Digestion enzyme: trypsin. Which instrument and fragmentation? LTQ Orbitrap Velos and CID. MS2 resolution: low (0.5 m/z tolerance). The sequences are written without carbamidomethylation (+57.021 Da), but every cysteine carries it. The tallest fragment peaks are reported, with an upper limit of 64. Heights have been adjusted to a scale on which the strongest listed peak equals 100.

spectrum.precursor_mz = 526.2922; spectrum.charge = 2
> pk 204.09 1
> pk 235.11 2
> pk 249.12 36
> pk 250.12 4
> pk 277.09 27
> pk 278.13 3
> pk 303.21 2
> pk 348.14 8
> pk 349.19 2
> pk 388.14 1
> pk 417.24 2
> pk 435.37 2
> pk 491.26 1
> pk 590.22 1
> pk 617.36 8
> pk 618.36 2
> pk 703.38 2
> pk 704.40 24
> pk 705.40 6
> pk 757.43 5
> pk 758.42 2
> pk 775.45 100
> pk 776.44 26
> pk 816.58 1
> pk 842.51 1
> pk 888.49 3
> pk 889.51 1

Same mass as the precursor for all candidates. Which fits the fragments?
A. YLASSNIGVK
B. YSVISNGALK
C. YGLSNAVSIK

YLASSNIGVK (A). The matched b and y ions number 9 for A, 2 for B and 2 for C.

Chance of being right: 99%
Peak annotations: 249.12: a2; 277.09: b2; 303.21: y3; 348.14: b3; 417.24: b4-H2O; 435.37: b4; 617.36: y6; 704.40: y7; 705.40: y7 M+1; 757.43: y8-H2O; 775.45: y8; 776.44: y8 M+1